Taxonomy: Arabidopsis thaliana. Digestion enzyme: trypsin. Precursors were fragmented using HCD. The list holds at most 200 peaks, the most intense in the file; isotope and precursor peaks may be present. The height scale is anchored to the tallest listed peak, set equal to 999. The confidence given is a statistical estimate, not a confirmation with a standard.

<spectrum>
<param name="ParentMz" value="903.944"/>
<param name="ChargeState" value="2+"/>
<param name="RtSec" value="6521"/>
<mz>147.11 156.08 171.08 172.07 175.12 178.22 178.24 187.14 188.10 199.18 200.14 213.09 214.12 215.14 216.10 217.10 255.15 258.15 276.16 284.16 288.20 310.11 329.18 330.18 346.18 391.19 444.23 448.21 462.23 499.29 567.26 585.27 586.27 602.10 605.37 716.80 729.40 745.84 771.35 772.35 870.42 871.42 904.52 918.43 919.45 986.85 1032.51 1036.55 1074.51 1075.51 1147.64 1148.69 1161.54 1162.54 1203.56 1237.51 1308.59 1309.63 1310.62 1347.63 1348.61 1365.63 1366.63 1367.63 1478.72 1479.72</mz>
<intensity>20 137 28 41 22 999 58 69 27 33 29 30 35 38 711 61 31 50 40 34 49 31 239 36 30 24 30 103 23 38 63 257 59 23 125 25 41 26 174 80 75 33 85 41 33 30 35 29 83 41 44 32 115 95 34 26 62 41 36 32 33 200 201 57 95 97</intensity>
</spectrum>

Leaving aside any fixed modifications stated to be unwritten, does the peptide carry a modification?
The answer is no.

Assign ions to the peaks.
147.11  y1
276.16  y2
448.21  y4
585.27  y5
771.35  y6
870.42  y7
1074.51  y9
1161.54  y10
1308.59  y11
1365.63  y12
1478.72  y13
216.10  b2
329.18  b3
499.29  b5
1036.55  b10
258.15  y2-H2O
567.26  y5-H2O
1347.63  y12-H2O
1348.61  y12-NH3
919.45  b9-H2O
188.10  a2
310.11  int(HGD)
217.10  b2 M+1
330.18  b3 M+1
586.27  y5 M+1
772.35  y6 M+1
871.42  y7 M+1
1075.51  y9 M+1
1162.54  y10 M+1
1366.63  y12 M+1
1367.63  y12 M+2
1479.72  y13 M+1

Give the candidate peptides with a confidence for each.
TNILGFSGFVWHGDEK, probability 0.99

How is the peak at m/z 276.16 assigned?
The ion y2 accounts for m/z 276.16: the last 2 residues (EK), charge 1+.

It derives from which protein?
DEK domain-containing chromatin-associated protein 3 (DEK3, Q9SUA1), residues 390 to 405; it is shared, with other genes numbering 4.

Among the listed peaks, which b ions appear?
b2, b3, b5 and b10.

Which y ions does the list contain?
y1, y2, y4, y5, y6, y7, y9, y10, y11, y12 and y13.